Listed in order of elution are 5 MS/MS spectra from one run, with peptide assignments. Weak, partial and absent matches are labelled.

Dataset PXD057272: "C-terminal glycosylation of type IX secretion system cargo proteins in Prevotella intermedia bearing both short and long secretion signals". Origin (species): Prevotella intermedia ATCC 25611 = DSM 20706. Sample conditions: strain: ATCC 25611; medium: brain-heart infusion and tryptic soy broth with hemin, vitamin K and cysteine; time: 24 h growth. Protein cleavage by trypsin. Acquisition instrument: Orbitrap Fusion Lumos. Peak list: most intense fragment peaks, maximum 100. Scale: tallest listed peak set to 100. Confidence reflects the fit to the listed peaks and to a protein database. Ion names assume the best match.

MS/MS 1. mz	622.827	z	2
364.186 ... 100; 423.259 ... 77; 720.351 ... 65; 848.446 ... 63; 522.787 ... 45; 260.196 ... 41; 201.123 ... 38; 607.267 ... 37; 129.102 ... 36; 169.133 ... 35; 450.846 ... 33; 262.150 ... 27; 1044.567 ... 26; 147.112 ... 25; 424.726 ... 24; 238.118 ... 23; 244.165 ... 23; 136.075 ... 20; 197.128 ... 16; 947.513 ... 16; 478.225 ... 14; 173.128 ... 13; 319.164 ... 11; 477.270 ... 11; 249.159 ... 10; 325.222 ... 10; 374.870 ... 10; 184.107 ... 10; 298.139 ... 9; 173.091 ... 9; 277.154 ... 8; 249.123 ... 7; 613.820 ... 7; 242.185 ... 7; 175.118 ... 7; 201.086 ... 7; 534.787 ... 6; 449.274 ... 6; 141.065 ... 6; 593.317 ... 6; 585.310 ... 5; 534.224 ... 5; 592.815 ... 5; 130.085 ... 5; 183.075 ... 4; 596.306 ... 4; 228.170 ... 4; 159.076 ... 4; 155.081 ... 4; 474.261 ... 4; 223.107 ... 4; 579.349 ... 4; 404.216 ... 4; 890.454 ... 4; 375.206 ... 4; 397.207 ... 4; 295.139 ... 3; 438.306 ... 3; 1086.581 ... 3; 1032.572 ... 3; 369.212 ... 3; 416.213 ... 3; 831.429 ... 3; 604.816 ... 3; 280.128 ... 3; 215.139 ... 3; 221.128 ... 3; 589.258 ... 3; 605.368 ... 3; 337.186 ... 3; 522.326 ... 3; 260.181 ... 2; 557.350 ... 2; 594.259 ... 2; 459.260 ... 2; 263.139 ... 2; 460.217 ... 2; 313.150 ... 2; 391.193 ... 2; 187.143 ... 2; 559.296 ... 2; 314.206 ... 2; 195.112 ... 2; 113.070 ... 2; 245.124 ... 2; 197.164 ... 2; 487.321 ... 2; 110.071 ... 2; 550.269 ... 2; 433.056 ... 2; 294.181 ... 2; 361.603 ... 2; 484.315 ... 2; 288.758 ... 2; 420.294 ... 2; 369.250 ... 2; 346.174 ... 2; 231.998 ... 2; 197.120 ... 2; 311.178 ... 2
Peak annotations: [(175.118, "y_1"), (262.150, "y_2"), (391.193, "y_3"), (478.225, "y_4"), (607.267, "y_5"), (720.351, "y_6"), (848.446, "y_7"), (424.726, "y_7^2"), (947.513, "y_8"), (474.261, "y_8^2"), (1044.567, "y_9"), (522.787, "y_9^2"), (201.086, "b_2"), (298.139, "b_3"), (397.207, "b_4"), (245.124, "y_2-NH3"), (460.217, "y_4-H2O"), (589.258, "y_5-H2O"), (416.213, "y_7-NH3^2"), (183.075, "b_2-H2O"), (280.128, "b_3-H2O"), (173.091, "a_2"), (369.212, "a_4"), (613.820, "parent-H2O^2"), (325.222, "int(PVK)"), (438.306, "int(PVKI)")]
Sequence: [Acetyl]-GTPVKIESESR
Match confidence: 0.80

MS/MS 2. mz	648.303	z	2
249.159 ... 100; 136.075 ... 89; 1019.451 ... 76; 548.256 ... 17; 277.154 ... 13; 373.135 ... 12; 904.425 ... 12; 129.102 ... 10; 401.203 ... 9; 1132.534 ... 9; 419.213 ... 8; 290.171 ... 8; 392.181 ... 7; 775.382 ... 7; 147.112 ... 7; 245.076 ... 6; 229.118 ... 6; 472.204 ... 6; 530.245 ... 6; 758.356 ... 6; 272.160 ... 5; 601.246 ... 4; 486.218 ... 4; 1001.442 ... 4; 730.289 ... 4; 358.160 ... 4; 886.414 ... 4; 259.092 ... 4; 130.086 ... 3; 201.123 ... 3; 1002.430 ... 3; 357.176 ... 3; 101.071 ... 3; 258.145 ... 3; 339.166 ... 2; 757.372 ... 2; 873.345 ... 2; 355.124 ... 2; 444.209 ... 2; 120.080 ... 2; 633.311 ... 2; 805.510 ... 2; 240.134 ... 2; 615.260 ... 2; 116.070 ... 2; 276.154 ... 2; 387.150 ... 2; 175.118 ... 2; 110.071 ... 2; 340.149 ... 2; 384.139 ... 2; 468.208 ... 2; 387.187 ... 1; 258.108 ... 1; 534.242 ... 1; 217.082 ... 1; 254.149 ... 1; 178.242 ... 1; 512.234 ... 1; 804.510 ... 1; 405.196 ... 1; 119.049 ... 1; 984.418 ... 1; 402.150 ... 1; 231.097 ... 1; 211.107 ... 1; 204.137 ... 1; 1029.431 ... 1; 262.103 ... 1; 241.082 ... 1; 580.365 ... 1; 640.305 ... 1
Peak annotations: [(147.112, "y_1"), (290.171, "y_2"), (419.213, "y_3"), (548.256, "y_4"), (775.382, "y_6"), (904.425, "y_7"), (1019.451, "y_8"), (1132.534, "y_9"), (277.154, "b_2"), (392.181, "b_3"), (129.102, "y_1-H2O"), (130.086, "y_1-NH3"), (272.160, "y_2-H2O"), (401.203, "y_3-H2O"), (530.245, "y_4-H2O"), (757.372, "y_6-H2O"), (758.356, "y_6-NH3"), (886.414, "y_7-H2O"), (1001.442, "y_8-H2O"), (1002.430, "y_8-NH3"), (249.159, "a_2"), (201.123, "int(ID-CO)"), (217.082, "int(DE-CO)"), (229.118, "int(ID)"), (231.097, "int(EE-CO)"), (241.082, "int(EE-H2O)"), (245.076, "int(DE)"), (258.108, "int(EQ)"), (259.092, "int(EE)"), (339.166, "int(EQV-H2O)"), (340.149, "int(IDE-H2O)"), (355.124, "int(DEQ-H2O)"), (357.176, "int(EQV)"), (358.160, "int(IDE)"), (373.135, "int(DEQ)"), (384.139, "int(EEE[Methyl]-H2O)"), (402.150, "int(EEE[Methyl])"), (472.204, "int(DEQV)"), (486.218, "int(IDEQ)"), (101.071, "imm. Q"), (136.075, "imm. Y")]
Sequence: YIDEQVEEE[Methyl]K
Match confidence: 0.85

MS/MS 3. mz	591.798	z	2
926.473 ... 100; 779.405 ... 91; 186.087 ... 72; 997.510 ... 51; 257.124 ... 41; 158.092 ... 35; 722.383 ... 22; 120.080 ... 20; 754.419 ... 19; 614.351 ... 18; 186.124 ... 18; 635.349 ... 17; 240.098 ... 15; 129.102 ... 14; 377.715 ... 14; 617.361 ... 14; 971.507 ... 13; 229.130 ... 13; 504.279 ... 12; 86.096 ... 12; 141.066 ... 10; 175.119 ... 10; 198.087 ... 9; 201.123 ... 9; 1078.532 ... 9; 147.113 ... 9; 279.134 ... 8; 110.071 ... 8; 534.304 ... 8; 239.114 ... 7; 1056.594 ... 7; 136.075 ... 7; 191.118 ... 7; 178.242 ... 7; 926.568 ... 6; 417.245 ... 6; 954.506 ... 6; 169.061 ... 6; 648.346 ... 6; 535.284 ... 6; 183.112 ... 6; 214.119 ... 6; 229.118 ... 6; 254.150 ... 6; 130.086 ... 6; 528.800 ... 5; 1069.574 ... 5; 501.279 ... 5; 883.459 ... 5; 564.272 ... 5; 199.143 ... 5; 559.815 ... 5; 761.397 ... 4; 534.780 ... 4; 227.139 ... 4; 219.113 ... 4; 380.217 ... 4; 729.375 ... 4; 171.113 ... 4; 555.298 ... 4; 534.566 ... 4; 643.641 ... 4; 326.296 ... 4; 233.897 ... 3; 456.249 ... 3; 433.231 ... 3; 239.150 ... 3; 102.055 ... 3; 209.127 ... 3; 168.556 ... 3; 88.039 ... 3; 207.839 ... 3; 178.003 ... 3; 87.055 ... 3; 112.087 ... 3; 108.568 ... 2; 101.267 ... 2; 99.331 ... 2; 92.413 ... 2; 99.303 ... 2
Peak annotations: [(279.134, "y_2"), (534.304, "y_4"), (635.349, "y_5"), (722.383, "y_6"), (779.405, "y_7"), (926.473, "y_8"), (997.510, "y_9"), (534.780, "y_10^2"), (186.087, "b_2"), (257.124, "b_3"), (761.397, "y_7-H2O"), (169.061, "b_2-NH3"), (239.114, "b_3-H2O"), (240.098, "b_3-NH3"), (87.055, "a_1"), (158.092, "a_2"), (229.130, "a_3"), (183.112, "int(TV-H2O)"), (191.118, "int(AF-CO)"), (201.123, "int(TV)"), (219.113, "int(AF)"), (112.087, "imm. R-NH3"), (120.080, "imm. F"), (136.075, "imm. Y")]
Sequence: NAAFGSTVRPY
Match confidence: 0.99

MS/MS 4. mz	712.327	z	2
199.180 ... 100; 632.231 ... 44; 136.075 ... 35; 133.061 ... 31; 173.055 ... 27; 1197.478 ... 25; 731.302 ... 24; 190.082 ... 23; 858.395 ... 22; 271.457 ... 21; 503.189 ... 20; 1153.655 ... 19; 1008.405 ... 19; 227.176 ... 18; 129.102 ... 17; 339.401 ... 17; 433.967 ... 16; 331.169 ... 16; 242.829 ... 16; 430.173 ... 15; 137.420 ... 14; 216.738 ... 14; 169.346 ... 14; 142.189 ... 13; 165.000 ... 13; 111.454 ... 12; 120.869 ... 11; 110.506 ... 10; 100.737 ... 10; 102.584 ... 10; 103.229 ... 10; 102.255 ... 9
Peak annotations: [(133.061, "y_1"), (190.082, "y_2"), (1197.478, "y_11"), (227.176, "b_2"), (858.395, "b_7"), (173.055, "y_2-NH3"), (199.180, "a_2"), (430.173, "int(YHE)"), (503.189, "int(SDYH)"), (136.075, "imm. Y")]
Sequence: LISDYHEVGGYGN
Match confidence: 0.80

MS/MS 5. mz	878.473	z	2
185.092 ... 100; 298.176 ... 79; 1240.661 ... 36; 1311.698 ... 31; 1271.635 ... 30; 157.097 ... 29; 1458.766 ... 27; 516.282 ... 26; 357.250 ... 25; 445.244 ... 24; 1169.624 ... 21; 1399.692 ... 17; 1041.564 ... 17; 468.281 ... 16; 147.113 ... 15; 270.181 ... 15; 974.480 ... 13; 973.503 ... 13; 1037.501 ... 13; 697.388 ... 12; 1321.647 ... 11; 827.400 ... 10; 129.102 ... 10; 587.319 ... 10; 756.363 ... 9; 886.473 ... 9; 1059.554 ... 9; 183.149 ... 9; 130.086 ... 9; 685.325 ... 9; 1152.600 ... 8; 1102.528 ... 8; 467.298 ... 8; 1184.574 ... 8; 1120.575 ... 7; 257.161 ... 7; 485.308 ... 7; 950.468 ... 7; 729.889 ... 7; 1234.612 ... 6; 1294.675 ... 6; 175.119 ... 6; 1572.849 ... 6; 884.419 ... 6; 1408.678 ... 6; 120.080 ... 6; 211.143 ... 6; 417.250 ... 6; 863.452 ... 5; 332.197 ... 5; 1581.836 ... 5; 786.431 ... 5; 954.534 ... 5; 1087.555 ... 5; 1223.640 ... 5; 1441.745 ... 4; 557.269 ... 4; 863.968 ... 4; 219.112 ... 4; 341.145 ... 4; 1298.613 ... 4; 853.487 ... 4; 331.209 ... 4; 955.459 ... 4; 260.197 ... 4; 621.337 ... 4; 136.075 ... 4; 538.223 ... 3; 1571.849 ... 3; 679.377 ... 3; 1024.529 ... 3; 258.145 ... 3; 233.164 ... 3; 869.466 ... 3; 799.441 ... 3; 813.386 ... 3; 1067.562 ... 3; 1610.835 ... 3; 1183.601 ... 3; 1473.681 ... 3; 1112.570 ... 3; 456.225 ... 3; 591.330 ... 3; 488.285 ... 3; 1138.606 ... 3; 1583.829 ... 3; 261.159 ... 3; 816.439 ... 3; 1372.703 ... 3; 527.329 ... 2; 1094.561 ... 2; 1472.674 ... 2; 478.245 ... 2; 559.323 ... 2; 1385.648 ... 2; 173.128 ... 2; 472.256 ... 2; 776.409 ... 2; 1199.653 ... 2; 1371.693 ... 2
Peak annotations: [(147.113, "y_1"), (260.197, "y_2"), (357.250, "y_3"), (485.308, "y_4"), (697.388, "y_6"), (853.487, "y_7"), (954.534, "y_8"), (1041.564, "y_9"), (1169.624, "y_10"), (1240.661, "y_11"), (1311.698, "y_12"), (1458.766, "y_13"), (729.889, "y_13^2"), (1571.849, "y_14"), (786.431, "y_14^2"), (185.092, "b_2"), (298.176, "b_3"), (445.244, "b_4"), (516.282, "b_5"), (587.319, "b_6"), (1059.554, "b_10"), (1271.635, "b_12"), (1399.692, "b_13"), (129.102, "y_1-H2O"), (130.086, "y_1-NH3"), (467.298, "y_4-H2O"), (468.281, "y_4-NH3"), (679.377, "y_6-H2O"), (1152.600, "y_10-NH3"), (1223.640, "y_11-NH3"), (1294.675, "y_12-NH3"), (1441.745, "y_13-NH3"), (1138.606, "b_11-H2O"), (157.097, "a_2"), (270.181, "a_3"), (417.250, "a_4"), (488.285, "a_5"), (559.323, "a_6"), (1371.693, "a_13"), (869.466, "parent-H2O^2"), (183.149, "int(PI-CO)"), (211.143, "int(PI)"), (219.112, "int(FA)"), (233.164, "int(IF-CO)"), (261.159, "int(IF)"), (332.197, "int(AIF)"), (341.145, "int(PDQ)"), (120.080, "imm. F"), (1372.703, "a_13 M+1"), (1572.849, "y_14 M+1")]
Sequence: [Delta:H(2)C(2)]-SAIFAAQSTRPDQPIK
Match confidence: 0.90